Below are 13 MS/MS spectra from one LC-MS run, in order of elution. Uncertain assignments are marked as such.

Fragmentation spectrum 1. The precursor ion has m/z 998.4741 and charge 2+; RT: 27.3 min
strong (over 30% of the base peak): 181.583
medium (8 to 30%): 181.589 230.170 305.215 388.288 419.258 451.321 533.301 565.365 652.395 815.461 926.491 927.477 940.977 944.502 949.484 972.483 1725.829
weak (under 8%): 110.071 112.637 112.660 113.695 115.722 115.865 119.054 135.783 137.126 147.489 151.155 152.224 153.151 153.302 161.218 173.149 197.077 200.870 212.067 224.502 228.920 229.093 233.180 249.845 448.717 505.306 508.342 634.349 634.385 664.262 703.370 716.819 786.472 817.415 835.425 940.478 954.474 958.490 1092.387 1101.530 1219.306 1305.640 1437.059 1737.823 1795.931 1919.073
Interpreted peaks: 451.321 y1 +K[+304.2071], 565.365 y2 +N, 652.395 y3 +S, 815.461 y4 +Y, 944.502 y5 +E, 419.258 b1 +[+304.2071]-N, 533.301 b2 +N, 634.349 b3 +T, 634.385 y3-H2O, 926.491 y5-H2O, 927.477 y5-NH3, 703.370 b4-H3PO4, 817.415 b5-H3PO4, 954.474 b6-H3PO4, 664.262 b8-NH3++, 505.306 a2, 949.484 precursor-H3PO4++, 110.071 imm(H), 305.215 intact tag
First choice: [+304.2071]-NNTS[+79.9663]NHEYSNK[+304.2071] [highly likely]; else [+304.2071]-NNTSNHEYS[+79.9663]NK[+304.2071] [less likely]
The doubt is over which residue is modified.

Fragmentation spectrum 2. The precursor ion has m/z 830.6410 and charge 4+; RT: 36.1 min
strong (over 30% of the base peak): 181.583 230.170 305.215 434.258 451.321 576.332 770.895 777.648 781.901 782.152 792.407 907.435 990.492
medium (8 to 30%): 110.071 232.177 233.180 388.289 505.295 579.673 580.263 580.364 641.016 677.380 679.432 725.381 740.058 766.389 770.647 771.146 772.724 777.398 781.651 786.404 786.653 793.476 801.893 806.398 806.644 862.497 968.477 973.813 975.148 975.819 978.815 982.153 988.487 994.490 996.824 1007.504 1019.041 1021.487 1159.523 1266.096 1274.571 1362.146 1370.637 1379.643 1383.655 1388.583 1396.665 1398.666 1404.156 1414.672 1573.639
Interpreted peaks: 451.321 y1 +K[+304.2071], 580.364 y2 +E, 679.432 y3 +V, 793.476 y4 +N, 434.258 b1 +[+304.2071]-E, 505.295 b2 +A, 576.332 b3 +A, 677.380 b4 +T, 792.407 b5 +D, 907.435 b6 +D, 1159.523 b8 +HD, 580.263 b8++, 1388.583 b10 +ND, 862.497 y5-H3PO4, 110.071 imm(H), 305.215 intact tag
First choice: [+304.2071]-EAATDDHDNDS[+79.9663]DRK[+304.2071]TS[+79.9663]NVEK[+304.2071] [more likely than not]; else [+304.2071]-EAATDDHDNDSDRK[+304.2071]T[+79.9663]S[+79.9663]NVEK[+304.2071] [less likely]; else [+304.2071]-EAATDDHDNDS[+79.9663]DRK[+304.2071]T[+79.9663]SNVEK[+304.2071] [less likely]
The doubt is over which residue is modified.

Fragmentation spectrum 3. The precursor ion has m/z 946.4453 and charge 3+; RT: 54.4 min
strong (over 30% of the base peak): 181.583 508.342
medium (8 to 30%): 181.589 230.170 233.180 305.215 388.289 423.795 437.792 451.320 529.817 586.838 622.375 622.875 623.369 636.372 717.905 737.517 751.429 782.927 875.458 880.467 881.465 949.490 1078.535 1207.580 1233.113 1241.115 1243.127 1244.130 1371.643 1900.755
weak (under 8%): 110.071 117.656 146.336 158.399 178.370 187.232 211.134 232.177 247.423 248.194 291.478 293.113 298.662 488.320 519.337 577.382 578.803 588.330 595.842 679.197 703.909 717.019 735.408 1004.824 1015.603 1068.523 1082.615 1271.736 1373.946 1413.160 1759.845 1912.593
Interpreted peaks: 451.320 y1 +K[+304.2071], 508.342 y2 +G, 623.369 y3 +D, 751.429 y4 +Q, 880.467 y5 +E, 737.517 b1 +[+304.2071]-K[+304.2071], 437.792 b2++ +H, 578.803 b4++ +S[+79.9663]D, 949.490 y6-H3PO4, 1078.535 y7-H3PO4, 1207.580 y8-H3PO4, 529.817 b4-H3PO4++, 586.838 b5-H3PO4++, 1271.736 b6-H3PO4, 636.372 b6-H3PO4++, 717.905 b7-H3PO4++, 110.071 imm(H), 305.215 intact tag
First choice: [+304.2071]-K[+304.2071]HS[+79.9663]DNVYEES[+79.9663]EQDGK[+304.2071] [almost certain]

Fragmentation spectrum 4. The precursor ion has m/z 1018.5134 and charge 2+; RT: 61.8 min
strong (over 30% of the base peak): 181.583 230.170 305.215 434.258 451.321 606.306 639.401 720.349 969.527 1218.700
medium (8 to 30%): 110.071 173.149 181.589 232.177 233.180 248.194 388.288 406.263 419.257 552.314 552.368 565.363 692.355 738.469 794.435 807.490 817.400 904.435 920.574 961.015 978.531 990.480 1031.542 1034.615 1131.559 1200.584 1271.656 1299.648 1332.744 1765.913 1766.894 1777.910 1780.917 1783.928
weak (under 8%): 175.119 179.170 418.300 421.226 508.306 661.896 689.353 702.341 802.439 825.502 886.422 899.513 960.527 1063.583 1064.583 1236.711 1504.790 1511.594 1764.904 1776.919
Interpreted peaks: 451.321 y1 +K[+304.2071], 552.368 y2 +T, 639.401 y3 +S, 738.469 y4 +V, 434.258 b1 +[+304.2071]-E, 606.306 b3 +GD, 720.349 b4 +N, 817.400 b5 +P, 904.435 b6 +S, 1131.559 b8 +NI, 807.490 y5-H3PO4, 920.574 y6-H3PO4, 1034.615 y7-H3PO4, 1218.700 y9-H3PO4, 1332.744 y10-H3PO4, 1504.790 y12-H3PO4, 702.341 b4-H2O, 886.422 b6-H2O, 1200.584 b9-H3PO4, 1299.648 b10-H3PO4, 406.263 a1, 692.355 a4, 969.527 precursor-H3PO4++, 305.215 intact tag
First choice: [+304.2071]-EGDNPSNIS[+79.9663]VSTK[+304.2071] [almost certain]

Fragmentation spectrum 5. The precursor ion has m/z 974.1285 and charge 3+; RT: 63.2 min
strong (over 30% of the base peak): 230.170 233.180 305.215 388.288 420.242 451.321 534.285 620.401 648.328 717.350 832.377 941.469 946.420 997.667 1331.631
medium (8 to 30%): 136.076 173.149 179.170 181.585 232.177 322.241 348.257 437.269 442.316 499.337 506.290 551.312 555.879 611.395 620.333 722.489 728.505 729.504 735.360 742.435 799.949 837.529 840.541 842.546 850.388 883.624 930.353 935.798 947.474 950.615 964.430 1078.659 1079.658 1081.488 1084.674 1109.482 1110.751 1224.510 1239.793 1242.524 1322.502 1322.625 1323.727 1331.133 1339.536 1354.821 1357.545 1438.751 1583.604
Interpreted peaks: 451.321 y1 +K[+304.2071], 883.624 y2 +K[+304.2071], 442.316 y2++, 997.667 y3 +N, 499.337 y3++, 1110.751 y4 +L, 555.879 y4++, 1239.793 y5 +E, 620.401 y5++, 1354.821 y6 +D, 742.435 y7++ +E, 799.949 y8++ +D, 420.242 b1 +[+304.2071]-D, 534.285 b2 +N, 648.328 b3 +N, 930.353 b5 +S[+79.9663]D, 611.395 y5-H2O++, 717.350 b4-H3PO4, 832.377 b5-H3PO4, 946.420 b6-H3PO4, 1109.482 b7-H3PO4, 1224.510 b8-H3PO4, 1339.536 b9-H3PO4, 1583.604 b11-H3PO4, 506.290 a2, 620.333 a3, 941.469 precursor-H3PO4+++, 136.076 imm(Y), 305.215 intact tag
First choice: [+304.2071]-DNNS[+79.9663]DNYDDEDELNK[+304.2071]K[+304.2071] [almost certain]

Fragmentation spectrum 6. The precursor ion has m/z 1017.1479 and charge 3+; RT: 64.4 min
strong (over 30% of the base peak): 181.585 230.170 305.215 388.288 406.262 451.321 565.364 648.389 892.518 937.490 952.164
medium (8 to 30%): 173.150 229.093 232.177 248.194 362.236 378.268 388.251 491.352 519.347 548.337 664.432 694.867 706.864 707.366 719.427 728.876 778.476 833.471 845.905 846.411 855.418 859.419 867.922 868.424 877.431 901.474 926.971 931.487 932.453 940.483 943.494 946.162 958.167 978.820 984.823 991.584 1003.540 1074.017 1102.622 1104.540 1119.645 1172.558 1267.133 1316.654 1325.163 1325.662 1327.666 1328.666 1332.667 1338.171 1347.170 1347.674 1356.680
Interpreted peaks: 451.321 y1 +K[+304.2071], 565.364 y2 +N, 664.432 y3 +V, 778.476 y4 +N, 892.518 y5 +N, 991.584 y6 +V, 1119.645 y7 +Q, 406.262 b1 +[+304.2071]-T, 519.347 b2 +I, 648.389 b3 +E, 719.427 b4 +A, 833.471 b5 +N, 548.337 y2-NH3, 1102.622 y7-NH3, 1003.540 b7-H3PO4, 378.268 a1, 491.352 a2, 305.215 intact tag
First choice: [+304.2071]-TIEANTS[+79.9663]NRNS[+79.9663]YDQVNNVNK[+304.2071] [less likely]; else [+304.2071]-TIEANT[+79.9663]SNRNS[+79.9663]YDQVNNVNK[+304.2071] [less likely]; else [+304.2071]-TIEANTS[+79.9663]NRNSY[+79.9663]DQVNNVNK[+304.2071] [less likely]; else [+304.2071]-TIEANT[+79.9663]SNRNSY[+79.9663]DQVNNVNK[+304.2071] [less likely]
The doubt is over which residue is modified.

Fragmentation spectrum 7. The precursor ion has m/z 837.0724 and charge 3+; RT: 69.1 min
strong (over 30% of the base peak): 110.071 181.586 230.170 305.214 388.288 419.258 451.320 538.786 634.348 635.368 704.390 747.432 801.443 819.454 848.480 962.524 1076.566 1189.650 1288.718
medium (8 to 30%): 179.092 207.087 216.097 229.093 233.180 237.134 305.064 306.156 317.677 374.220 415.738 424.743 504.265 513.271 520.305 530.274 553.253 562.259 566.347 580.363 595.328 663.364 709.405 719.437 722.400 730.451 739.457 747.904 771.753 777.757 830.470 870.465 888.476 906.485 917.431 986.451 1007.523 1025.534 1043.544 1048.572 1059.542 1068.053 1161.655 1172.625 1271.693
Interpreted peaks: 451.320 y1 +K[+304.2071], 566.347 y2 +D, 917.431 y5 +PSS[+79.9663], 419.258 b1 +[+304.2071]-N, 520.305 b2 +T, 634.348 b3 +N, 747.432 b4 +L, 848.480 b5 +T, 962.524 b6 +N, 1076.566 b7 +N, 1189.650 b8 +I, 1288.718 b9 +V, 635.368 y3-H3PO4, 722.400 y4-H3PO4, 819.454 y5-H3PO4, 986.451 y6-H3PO4, 562.259 y7-H3PO4++, 830.470 b5-H2O, 1059.542 b7-NH3, 1172.625 b8-NH3, 1271.693 b9-NH3, 704.390 b10-H2O++, 747.904 b11-H3PO4++, 719.437 a4, 1048.572 a7, 1161.655 a8, 216.097 internal TN, 229.093 internal NN, 237.134 internal VH, 305.064 internal HS[+79.9663], 110.071 imm(H), 305.214 intact tag
First choice: [+304.2071]-NTNLTNNIVHS[+79.9663]PSS[+79.9663]DK[+304.2071] [highly likely]; else [+304.2071]-NTNLTNNIVHS[+79.9663]PS[+79.9663]SDK[+304.2071] [less likely]
The doubt is over which residue is modified.

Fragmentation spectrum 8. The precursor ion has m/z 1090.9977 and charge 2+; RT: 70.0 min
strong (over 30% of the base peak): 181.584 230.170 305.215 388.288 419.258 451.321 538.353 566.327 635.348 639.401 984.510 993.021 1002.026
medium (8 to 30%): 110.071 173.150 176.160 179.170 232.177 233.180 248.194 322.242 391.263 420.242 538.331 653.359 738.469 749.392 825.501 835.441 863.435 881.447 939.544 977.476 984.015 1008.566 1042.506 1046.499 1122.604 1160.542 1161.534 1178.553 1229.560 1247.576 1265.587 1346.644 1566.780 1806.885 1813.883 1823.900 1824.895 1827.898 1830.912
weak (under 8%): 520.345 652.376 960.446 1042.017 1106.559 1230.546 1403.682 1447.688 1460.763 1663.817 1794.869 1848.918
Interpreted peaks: 451.321 y1 +K[+304.2071], 538.353 y2 +S, 639.401 y3 +T, 738.469 y4 +V, 825.501 y5 +S, 939.544 y6 +N, 419.258 b1 +[+304.2071]-N, 566.327 b2 +F, 520.345 y2-H2O, 1008.566 y7-H3PO4, 1122.604 y8-H3PO4, 635.348 b3-H3PO4, 749.392 b4-H3PO4, 863.435 b5-H3PO4, 977.476 b6-H3PO4, 391.263 a1, 538.331 a2, 1042.017 precursor-H3PO4++, 305.215 intact tag
First choice: [+304.2071]-NFS[+79.9663]NNNS[+79.9663]NSVTSK[+304.2071] [almost certain]

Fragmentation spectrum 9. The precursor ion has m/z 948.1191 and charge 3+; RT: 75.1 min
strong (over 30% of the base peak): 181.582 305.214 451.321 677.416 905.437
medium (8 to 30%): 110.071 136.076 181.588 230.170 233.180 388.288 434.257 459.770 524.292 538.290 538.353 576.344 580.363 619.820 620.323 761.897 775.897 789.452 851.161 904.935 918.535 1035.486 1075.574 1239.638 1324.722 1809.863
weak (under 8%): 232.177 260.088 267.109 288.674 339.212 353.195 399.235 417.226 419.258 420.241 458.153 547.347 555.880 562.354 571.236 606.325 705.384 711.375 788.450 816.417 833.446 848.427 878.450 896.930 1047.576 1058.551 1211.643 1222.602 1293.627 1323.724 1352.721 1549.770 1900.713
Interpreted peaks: 451.321 y1 +K[+304.2071], 580.363 y2 +E, 677.416 y3 +P, 339.212 y3++, 576.344 b2 +[+304.2071]-RD, 288.674 b2++, 705.384 b3 +E, 353.195 b3++, 833.446 b4 +Q, 417.226 b4++, 1075.574 b6 +IE, 538.290 b6++, 619.820 b7++ +Y, 562.354 y2-H2O, 788.450 y4-NH3, 816.417 b4-NH3, 1058.551 b6-NH3, 904.935 b13-H3PO4++, 1047.576 a6, 260.088 internal SGD, 136.076 imm(Y), 305.214 intact tag
First choice: [+304.2071]-RDEQIEYIS[+79.9663]ESGDMQPEK[+304.2071] [about even]; else [+304.2071]-RDEQIEYISES[+79.9663]GDMQPEK[+304.2071] [about even]
The doubt is over which residue is modified.

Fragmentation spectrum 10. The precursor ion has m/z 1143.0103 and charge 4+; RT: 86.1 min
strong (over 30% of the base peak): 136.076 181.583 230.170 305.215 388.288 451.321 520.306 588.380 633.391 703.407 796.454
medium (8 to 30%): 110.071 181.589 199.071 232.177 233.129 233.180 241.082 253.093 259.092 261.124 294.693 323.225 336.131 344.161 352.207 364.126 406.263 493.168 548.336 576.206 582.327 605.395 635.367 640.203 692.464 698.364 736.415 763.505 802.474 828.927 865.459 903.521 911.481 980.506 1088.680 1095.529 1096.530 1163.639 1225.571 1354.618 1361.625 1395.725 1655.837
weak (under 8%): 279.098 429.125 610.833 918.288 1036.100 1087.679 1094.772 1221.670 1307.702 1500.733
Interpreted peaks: 451.321 y1 +K[+304.2071], 588.380 y2 +H, 294.693 y2++, 703.407 y3 +D, 352.207 y3++, 802.474 y4 +V, 903.521 y5 +T, 1163.639 y7 +PY, 582.327 y7++, 610.833 y8++ +G, 1307.702 y9 +S, 406.263 b1 +[+304.2071]-T, 520.306 b2 +N, 633.391 b3 +I, 796.454 b4 +Y, 911.481 b5 +D, 980.506 b6-H3PO4, 1095.529 b7-H3PO4, 605.395 a3, 233.129 internal PY-CO, 241.082 internal EE-H2O, 253.093 internal DH, 259.092 internal EE, 261.124 internal PY, 279.098 internal YD, 548.336 internal K[+304.2071]D, 635.367 internal SK[+304.2071]D, 736.415 internal TSK[+304.2071]D, 110.071 imm(H), 136.076 imm(Y), 305.215 intact tag, 1096.530 b7-H3PO4 13C
First choice: [+304.2071]-TNIYDS[+79.9663]DEES[+79.9663]ESSEETSK[+304.2071]DPYSSGPYTVDHK[+304.2071] [less likely]; else [+304.2071]-TNIYDS[+79.9663]DEESES[+79.9663]SEETSK[+304.2071]DPYSSGPYTVDHK[+304.2071] [less likely]; else [+304.2071]-TNIYDS[+79.9663]DEESESS[+79.9663]EETSK[+304.2071]DPYSSGPYTVDHK[+304.2071] [less likely]; else [+304.2071]-TNIYDS[+79.9663]DEESESSEETSK[+304.2071]DPYS[+79.9663]SGPYTVDHK[+304.2071] [less likely]
The doubt is over which residue is modified.

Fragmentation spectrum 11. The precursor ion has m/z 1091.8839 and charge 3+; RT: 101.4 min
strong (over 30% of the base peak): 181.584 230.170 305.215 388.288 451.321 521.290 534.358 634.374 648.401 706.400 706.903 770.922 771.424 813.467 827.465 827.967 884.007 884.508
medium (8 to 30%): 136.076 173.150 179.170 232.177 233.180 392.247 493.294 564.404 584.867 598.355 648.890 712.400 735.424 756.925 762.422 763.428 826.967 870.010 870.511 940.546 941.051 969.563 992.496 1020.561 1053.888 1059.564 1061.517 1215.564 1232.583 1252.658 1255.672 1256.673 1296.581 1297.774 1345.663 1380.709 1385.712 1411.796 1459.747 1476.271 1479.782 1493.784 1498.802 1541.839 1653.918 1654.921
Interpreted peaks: 451.321 y1 +K[+304.2071], 598.355 y2 +M[+15.9949], 712.400 y3 +N, 392.247 b1 +[+304.2071]-S, 521.290 b2 +E, 634.374 b3 +L, 735.424 b4 +T, 648.890 b6++ +K[+304.2071]E, 1411.796 b7 +D, 706.400 b7++, 770.922 b8++ +E, 1653.918 b9 +I, 827.465 b9++, 884.007 b10++ +L, 940.546 b11++ +L, 534.358 y2-CH4SO, 648.401 y3-CH4SO, 763.428 y4-CH4SO, 992.496 y6-CH4SO, 1296.581 y9-H3PO4, 493.294 a2, 305.215 intact tag, 706.903 b7++ 13C, 771.424 b8++ 13C, 827.967 b9++ 13C, 941.051 b11++ 13C, 1654.921 b9 13C
First choice: [+304.2071]-SELTK[+304.2071]EDEILLGNS[+79.9663]NDDNM[+15.9949]K[+304.2071] [almost certain]

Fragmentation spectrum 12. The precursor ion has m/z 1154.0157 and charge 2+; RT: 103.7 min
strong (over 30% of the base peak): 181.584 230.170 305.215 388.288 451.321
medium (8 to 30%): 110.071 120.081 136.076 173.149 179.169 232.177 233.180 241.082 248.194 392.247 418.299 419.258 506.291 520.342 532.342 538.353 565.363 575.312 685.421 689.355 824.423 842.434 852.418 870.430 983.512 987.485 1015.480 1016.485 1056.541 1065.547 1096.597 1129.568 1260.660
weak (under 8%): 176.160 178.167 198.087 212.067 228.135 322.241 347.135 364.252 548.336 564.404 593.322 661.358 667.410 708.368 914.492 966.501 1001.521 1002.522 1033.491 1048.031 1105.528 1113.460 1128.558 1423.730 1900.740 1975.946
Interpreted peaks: 451.321 y1 +K[+304.2071], 538.353 y2 +S, 685.421 y3 +F, 914.492 y5 +ND, 392.247 b1 +[+304.2071]-S, 506.291 b2 +N, 1113.460 b6, 520.342 y2-H2O, 667.410 y3-H2O, 983.512 y6-H3PO4, 1096.597 y7-H3PO4, 575.312 b3-H3PO4, 689.355 b4-H3PO4, 852.418 b5-H3PO4, 1015.480 b6-H3PO4, 1128.558 b7-H3PO4, 364.252 a1, 120.081 imm(F), 136.076 imm(Y), 305.215 intact tag, 1016.485 b6-H3PO4 13C, 1129.568 b7-H3PO4 13C
First choice: [+304.2071]-SNS[+79.9663]NYYIS[+79.9663]NDFSK[+304.2071] [almost certain]

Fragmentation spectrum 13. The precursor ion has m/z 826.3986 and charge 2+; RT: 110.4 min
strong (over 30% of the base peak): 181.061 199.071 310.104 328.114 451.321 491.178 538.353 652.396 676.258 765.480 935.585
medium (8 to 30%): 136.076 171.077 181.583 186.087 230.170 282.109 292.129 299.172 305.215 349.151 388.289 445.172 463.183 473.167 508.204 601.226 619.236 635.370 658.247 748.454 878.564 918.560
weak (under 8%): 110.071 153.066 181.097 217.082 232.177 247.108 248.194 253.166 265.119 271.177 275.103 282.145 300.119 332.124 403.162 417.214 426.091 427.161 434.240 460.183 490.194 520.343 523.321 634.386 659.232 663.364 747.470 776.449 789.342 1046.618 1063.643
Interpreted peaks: 451.321 y1 +K[+304.2071], 538.353 y2 +S, 652.396 y3 +N, 765.480 y4 +L, 878.564 y5 +L, 935.585 y6 +G, 1063.643 y7 +Q, 426.091 b3 +[+42.0106]-SS[+79.9663]E, 520.343 y2-H2O, 634.386 y3-H2O, 635.370 y3-NH3, 747.470 y4-H2O, 748.454 y4-NH3, 918.560 y6-NH3, 1046.618 y7-NH3, 523.321 y7-H2O++, 199.071 b2-H3PO4, 328.114 b3-H3PO4, 491.178 b4-H3PO4, 619.236 b5-H3PO4, 676.258 b6-H3PO4, 789.342 b7-H3PO4, 186.087 internal QG, 292.129 internal YQ, 299.172 internal QGL, 349.151 internal YQG, 136.076 imm(Y), 305.215 intact tag
First choice: [+42.0106]-SS[+79.9663]EYQGLLNSK[+304.2071] [about even]; else [+42.0106]-S[+79.9663]SEYQGLLNSK[+304.2071] [less likely]
The doubt is over which residue is modified.

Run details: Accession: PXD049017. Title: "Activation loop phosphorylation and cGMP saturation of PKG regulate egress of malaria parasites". Organism: Plasmodium falciparum 3D7. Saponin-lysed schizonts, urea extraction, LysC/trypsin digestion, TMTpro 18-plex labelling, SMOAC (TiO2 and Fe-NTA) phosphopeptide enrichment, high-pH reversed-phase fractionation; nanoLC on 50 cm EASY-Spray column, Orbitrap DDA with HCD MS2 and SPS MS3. Experimental condition: strain: 3D7; material: schizonts; treatment: compound 2 for 2 h then washout for 15 min; extract: phosphopeptides (SMOAC TiO2 and Fe-NTA), high pH reversed-phase fraction; tmt mix: PKG-GFP control, pkg T695A and pkg T695E lines (rapamycin treated), 3 biological x 2 technical replicates; fraction: 4. The sample was digested using trypsin. Instrument used: Orbitrap Eclipse. Fragmentation used: HCD.